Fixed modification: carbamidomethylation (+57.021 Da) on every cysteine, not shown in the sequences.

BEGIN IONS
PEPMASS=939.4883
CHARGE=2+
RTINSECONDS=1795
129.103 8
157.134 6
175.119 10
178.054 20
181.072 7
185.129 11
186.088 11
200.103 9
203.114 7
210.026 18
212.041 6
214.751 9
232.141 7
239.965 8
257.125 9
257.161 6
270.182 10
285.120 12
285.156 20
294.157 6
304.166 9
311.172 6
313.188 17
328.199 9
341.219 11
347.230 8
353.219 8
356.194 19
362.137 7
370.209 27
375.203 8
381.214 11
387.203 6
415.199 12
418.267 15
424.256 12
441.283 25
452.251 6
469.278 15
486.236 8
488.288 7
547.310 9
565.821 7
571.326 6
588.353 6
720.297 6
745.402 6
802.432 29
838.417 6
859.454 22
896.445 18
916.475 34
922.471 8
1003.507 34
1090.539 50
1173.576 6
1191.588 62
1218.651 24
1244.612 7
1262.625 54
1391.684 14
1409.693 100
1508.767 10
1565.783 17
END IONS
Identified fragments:
347.23,y3 +TVK
418.27,y4 +A
547.31,y5 +E
802.43,y8 +PGT
859.45,y9 +G
916.48,y10 +G
1003.51,y11 +S
1090.54,y12 +S
1191.59,y13 +T
1262.63,y14 +A
1409.69,y15 +F
1508.77,y16 +V
1565.78,y17 +G
185.13,b2 +LA
313.19,b3 +Q
370.21,b4 +G
469.28,b5 +V
129.10,y1-H2O
1244.61,y14-H2O
1391.68,y15-H2O
838.42,y18-H2O^2
452.25,b5-NH3
157.13,a2
441.28,a5
186.09,QG internal
200.10,AQ internal
257.13,AQG internal
285.16,QGV internal
304.17,GVF internal
356.19,AQGV internal
375.20,GVFA internal
Rank 1: LAQGVFATSSGGPGTEATVK
Chance of being right: 98%
Alternatives: none
Elemental formula: C81H132N22O29
Theoretical neutral mass: 1876.9531 Da
Precursor error: +4.8 ppm
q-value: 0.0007
Source protein: Putative Vitamin B12 transporter BtuB (NITINOP_2550, A0A0S4L0I7)
Location: 85-104
Organism: Candidatus Nitrospira
Measured neutral mass: 1876.962 Da
Stretches of unproven order: L1-A2, P13-T15, T18-K20

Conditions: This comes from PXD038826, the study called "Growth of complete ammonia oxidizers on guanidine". Source organism: Candidatus Nitrospira inopinata. Cleaved with trypsin. MS2 spectra: HCD, acquired on Q Exactive HF.